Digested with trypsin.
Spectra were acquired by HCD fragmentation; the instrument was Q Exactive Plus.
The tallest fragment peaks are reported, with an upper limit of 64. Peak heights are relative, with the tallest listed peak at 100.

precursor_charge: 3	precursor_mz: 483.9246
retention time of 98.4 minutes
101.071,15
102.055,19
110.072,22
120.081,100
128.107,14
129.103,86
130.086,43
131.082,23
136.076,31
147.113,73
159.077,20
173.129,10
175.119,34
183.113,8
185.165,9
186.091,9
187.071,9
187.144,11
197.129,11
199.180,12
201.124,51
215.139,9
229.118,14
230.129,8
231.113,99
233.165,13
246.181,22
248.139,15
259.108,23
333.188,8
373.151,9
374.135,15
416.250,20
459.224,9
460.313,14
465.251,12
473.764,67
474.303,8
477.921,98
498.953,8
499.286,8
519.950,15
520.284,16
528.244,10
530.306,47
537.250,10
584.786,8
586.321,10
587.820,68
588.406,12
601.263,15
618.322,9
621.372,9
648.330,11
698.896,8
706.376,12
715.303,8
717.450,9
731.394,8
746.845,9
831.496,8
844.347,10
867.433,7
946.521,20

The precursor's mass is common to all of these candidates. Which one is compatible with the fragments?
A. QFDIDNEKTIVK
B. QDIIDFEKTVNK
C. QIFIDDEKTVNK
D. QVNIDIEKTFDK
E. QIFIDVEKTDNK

The peptide is QFDIDNEKTIVK (A). Per candidate, the matched b and y ions number 11 for A, 2 for B, 2 for C, 1 for D and 2 for E.

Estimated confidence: confident, 99%
Assignments:
imm F: 120.081
prec-H2O+++: 477.921
y1-H2O+: 129.103
y1+: 147.113
y10++: 587.820
y8++: 473.764
DI-CO internal: 201.124
y9++: 530.306
y1-NH3+: 130.086
b2-NH3+: 259.108
y2+: 246.181
y8+: 946.521
y7++: 416.250
imm E: 102.055
a2+: 248.139
a1+: 101.071
b3-NH3+: 374.135
b5-H2O+: 601.263
DI internal: 229.118
y4+: 460.313
y8-NH3++: 465.251
y5+: 588.406
TI-H2O internal: 197.129
TI-CO internal: 187.144
b9-H2O++: 537.250
b7-H2O+: 844.347
TI internal: 215.139
y6+: 717.450
b3-H2O+: 373.151
b6-H2O+: 715.303
y7+: 831.496